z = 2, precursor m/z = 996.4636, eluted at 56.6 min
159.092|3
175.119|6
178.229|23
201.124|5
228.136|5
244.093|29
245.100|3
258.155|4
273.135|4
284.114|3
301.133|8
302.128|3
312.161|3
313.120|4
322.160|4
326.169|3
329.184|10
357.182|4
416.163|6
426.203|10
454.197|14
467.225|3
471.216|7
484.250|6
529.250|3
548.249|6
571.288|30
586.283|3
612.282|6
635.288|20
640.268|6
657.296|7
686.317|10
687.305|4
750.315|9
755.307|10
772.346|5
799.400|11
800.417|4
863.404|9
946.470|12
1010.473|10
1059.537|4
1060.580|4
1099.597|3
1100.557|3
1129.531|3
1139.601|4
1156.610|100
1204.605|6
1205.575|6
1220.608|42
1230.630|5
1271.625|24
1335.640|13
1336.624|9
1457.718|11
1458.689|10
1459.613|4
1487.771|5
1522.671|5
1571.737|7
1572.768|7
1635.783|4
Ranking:
* AGDLNWDPLFLDSPEM[Oxidation]R: confident, 99%
Modifications: oxidation on M16; Error: +1.6 ppm; Explained intensity: 65%; Backbone bonds with an ion: 12 of 16
Identified fragments: {"y10-64": 1156.610, "y10": 1220.608, "y5-64": 571.288, "b3": 244.093, "y5": 635.288, "b5-17": 454.197, "y11": 1335.640, "y8-64": 946.470, "y12-64": 1457.718, "y7-64": 799.400, "a4": 329.184, "b7-17": 755.307, "y6-64": 686.317, "y8": 1010.473, "y7": 863.404, "y6": 750.315, "b6": 657.296, "b5": 471.216, "int(NWD)": 416.163, "y4": 548.249, "y1": 175.119, "b6-17": 640.268, "b7": 772.346, "y13": 1635.783, "y2": 322.160, "b4": 357.182, "W immonium": 159.092, "b10": 1129.531}

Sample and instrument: Organism of origin: Pyropia haitanensis. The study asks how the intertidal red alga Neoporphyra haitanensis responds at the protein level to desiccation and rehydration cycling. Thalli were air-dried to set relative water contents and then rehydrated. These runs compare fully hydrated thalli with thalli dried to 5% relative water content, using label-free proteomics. Sample details: material: thalli; treatment: hydrated (control). The proteins had been digested by trypsin. Acquisition: HCD on Orbitrap Fusion Lumos.